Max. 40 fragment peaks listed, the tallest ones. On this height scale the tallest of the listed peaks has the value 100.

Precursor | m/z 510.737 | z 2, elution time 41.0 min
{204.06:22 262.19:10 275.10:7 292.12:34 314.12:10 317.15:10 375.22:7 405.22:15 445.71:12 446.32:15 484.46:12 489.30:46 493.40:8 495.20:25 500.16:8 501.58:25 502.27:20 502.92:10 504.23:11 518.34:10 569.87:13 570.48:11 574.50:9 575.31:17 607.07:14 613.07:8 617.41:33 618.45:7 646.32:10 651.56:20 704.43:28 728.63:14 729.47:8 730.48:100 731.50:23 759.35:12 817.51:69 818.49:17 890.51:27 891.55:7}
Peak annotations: y2 +DK (262.19), y3 +I (375.22), y6 +EEA (704.43), y7 +I (817.51), b1 +(carb)-C(cam) (204.06), b2 +I (317.15), b5 +EEA (646.32), b6 +I (759.35), y4 or b3 (446.32), y5 or b4 (575.31), y7 13C (818.49)
Peptide matches:
* (carb)-C(cam)IEEAIDK [0.90]
Chemical formula: C41H69N11O17S | Intensity explained: 28% | Cleavages seen: 4 of 7 | Precursor neutral mass: 1019.459 Da | Stretches of unproven order: E3-A5, D7-K8

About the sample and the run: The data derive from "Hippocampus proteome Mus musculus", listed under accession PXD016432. Biological source: Mus musculus. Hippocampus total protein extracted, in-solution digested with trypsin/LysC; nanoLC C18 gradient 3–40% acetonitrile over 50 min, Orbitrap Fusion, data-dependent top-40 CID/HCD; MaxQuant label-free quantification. The proteins had been digested by trypsin. Spectra were recorded on Orbitrap Fusion ETD using CID fragmentation. MS2 resolution: low (0.5 m/z tolerance).